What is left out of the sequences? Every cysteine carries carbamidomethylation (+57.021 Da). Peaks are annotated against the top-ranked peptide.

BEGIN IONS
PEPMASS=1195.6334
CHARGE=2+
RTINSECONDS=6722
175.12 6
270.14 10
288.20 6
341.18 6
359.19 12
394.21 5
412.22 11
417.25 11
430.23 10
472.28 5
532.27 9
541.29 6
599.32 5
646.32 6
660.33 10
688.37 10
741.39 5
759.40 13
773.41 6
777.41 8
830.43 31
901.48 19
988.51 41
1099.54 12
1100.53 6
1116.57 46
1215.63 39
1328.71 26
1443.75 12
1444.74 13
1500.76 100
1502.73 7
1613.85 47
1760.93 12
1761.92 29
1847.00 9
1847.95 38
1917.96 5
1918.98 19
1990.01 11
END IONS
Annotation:
mz,ion
175.12,y1
270.14,b3-H2O
288.20,y2
359.19,internal SSLA
417.25,y3
472.28,b5
532.27,y4
599.32,y11-H2O++
660.33,y5
759.40,b8-H2O
773.41,y6
777.41,b8
830.43,y7
901.48,y8
988.51,y9
1099.54,y10-NH3
1116.57,y10
1215.63,y11
1328.71,y12
1443.75,y13
1444.74,y13 13C
1500.76,y14
1613.85,y15
1760.93,y16
1847.95,y17
1918.98,y18
1990.01,y19
Leading candidate: ISSLAASFIGDLVQSAGLQDELR
Match confidence: almost certain
Mods: none | Chemical formula: C104H172N28O36 | Monoisotopic mass: 2389.2489 Da | Explained intensity: 83% | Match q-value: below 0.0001 | Protein: Phosphoacetylglucosamine mutase (SMACR_05188, A0A8S8ZSI7) | Residues: 312-334

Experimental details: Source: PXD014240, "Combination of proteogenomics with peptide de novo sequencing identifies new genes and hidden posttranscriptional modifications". Taxon: Sordaria macrospora. Conditions of this sample: strain: R19027 (wild type); genotype: wild type; genome: PRJNA391581; material: mycelium; time: 7 days; medium: BMM liquid medium; method: trypsin digestion, pH 8. The enzyme used for digestion was trypsin.